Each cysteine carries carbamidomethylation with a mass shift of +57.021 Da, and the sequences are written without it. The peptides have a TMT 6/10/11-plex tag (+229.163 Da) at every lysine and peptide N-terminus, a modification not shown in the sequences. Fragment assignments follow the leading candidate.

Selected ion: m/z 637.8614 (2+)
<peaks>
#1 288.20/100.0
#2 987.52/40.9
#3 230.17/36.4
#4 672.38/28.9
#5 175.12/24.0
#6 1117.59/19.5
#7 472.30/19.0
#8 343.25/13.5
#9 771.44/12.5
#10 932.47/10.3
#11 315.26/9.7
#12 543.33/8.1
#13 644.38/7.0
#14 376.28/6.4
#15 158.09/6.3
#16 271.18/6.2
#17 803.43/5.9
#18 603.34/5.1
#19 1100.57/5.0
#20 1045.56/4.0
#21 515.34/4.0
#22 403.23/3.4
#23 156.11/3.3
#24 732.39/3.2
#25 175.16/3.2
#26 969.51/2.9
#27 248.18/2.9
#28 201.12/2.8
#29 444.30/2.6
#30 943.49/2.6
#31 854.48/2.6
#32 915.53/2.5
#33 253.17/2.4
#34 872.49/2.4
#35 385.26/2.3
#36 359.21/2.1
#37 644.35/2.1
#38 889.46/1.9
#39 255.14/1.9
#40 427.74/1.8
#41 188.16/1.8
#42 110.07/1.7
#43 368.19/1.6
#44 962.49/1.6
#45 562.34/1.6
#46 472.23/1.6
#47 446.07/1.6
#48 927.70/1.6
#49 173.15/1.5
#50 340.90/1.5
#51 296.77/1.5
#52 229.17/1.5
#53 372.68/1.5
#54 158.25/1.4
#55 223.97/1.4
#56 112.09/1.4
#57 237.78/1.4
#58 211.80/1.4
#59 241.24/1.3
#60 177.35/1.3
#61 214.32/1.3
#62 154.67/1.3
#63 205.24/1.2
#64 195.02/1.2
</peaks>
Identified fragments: [(112.09, "imm. R-17"), (158.09, "y1-17"), (175.12, "y1"), (201.12, "VT internal"), (230.17, "cleaved tag"), (271.18, "y2-17"), (288.20, "y2"), (315.26, "a1"), (343.25, "b1"), (403.23, "y3"), (444.30, "a2"), (472.30, "b2"), (515.34, "a3"), (543.33, "b3"), (603.34, "y5"), (644.38, "a4"), (672.38, "b4"), (732.39, "y6"), (771.44, "b5"), (803.43, "y7"), (854.48, "b6-18"), (872.49, "b6"), (932.47, "y8"), (969.51, "b7-18"), (987.52, "b7")]
Candidate: LEAEVTDLR
Assignment confidence: confident
Modified residues: only the fixed ones; Formula: C52[13C]4H96N13[15N]O19; Calculated monoisotopic mass: 1273.7081 Da; Backbone bonds with an ion: 8 of 8; Protein match: Kielin/chordin-like protein (Kcp, Q3U492); Residues: 68-76

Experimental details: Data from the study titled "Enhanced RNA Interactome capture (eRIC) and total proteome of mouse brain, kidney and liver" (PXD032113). The sample is from Mus musculus. The peptides result from digestion with trypsin. Measurements were performed with Orbitrap Fusion Lumos as the instrument.